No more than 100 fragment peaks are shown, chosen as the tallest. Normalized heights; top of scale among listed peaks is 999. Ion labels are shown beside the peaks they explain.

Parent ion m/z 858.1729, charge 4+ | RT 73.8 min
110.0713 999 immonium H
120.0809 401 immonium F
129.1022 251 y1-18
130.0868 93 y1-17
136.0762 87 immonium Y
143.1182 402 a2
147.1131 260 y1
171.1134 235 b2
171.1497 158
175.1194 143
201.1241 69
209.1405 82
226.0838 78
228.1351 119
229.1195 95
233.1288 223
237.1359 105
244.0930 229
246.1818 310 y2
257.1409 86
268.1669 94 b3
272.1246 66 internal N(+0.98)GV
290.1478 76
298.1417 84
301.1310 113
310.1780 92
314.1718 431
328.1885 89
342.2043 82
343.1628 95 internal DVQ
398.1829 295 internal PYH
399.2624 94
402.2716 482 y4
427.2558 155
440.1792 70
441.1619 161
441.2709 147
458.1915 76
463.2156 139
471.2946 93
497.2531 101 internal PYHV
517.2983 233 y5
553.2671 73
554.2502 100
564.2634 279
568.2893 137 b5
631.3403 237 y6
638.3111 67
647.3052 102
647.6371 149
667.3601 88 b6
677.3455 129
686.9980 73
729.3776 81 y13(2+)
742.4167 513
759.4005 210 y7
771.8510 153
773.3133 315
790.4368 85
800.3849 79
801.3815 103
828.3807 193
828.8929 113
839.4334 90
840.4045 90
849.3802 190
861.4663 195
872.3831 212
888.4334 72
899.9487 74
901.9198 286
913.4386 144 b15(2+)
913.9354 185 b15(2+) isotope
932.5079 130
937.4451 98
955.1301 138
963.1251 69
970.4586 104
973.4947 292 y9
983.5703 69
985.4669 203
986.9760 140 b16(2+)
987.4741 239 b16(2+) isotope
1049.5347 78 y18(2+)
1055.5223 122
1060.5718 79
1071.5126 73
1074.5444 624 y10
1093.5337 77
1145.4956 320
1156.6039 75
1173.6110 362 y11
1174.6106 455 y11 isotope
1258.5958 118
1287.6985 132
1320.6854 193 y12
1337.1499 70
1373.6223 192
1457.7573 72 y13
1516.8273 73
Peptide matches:
1) VAPYHVQYTC(+57.02)LHENLFHFVTDVQNN(+0.98)GVVK, very high, 98%
Modified residues: carbamidomethylation on C10 and deamidation on N25 | Elemental formula: C156H229N41O45S | Mass error: +0.4 ppm | Source protein: Protein unc-13 homolog A (UNC13A, Q9UPW8) | Residues: 812-840 | Species: Homo sapiens

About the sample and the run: Sample from Homo sapiens. Digest: trypsin. Fragmentation technique: HCD.